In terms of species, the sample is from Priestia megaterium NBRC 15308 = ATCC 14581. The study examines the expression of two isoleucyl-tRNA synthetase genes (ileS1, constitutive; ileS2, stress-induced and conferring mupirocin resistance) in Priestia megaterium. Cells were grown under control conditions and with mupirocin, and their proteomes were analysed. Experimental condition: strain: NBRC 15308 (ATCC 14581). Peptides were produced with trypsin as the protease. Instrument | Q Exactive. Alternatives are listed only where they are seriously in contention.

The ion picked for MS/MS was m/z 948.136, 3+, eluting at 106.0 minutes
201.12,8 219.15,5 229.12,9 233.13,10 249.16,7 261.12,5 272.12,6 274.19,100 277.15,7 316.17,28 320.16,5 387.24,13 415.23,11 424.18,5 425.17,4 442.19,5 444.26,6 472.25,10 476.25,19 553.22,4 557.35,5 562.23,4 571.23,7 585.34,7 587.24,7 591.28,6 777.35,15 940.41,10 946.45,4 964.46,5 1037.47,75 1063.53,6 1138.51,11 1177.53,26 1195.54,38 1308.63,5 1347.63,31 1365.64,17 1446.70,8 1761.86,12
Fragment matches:
274.19 → y2
1037.47 → y8
1195.54 → y10
1347.63 → y12-H2O
316.17 → internal-PAF
1177.53 → y10-H2O
476.25 → y4
1365.64 → y12
777.35 → y6
1761.86 → y16-H2O
415.23 → internal-VPAF
1138.51 → y9
472.25 → internal-PAFVG
940.41 → y7
233.13 → internal-PY-CO
229.12 → b2
201.12 → a2
1446.70 → y13-H2O
571.23 → b6-H2O
585.34 → internal-PAFVGL
249.16 → internal-YI-CO
277.15 → internal-YI
1063.53 → b10
272.12 → internal-DGV
591.28 → y5
964.46 → b9
320.16 → internal-GVY
261.12 → internal-PY
1308.63 → y11
946.45 → b9-H2O
562.23 → internal-PYWD
Match: VESTDGVYIVPAFVGLGTPYWDSDVR (99%)
Modified residues: none
Calculated mass: 2841.3861 Da
Source protein: Glycerol kinase (glpK, A0A0B6AVH6)
Location: 335-360
Organism: Priestia megaterium
Residues whose order the peaks leave open: V1-E2, S3-I9, P11-V14, S23-D24, V25-R26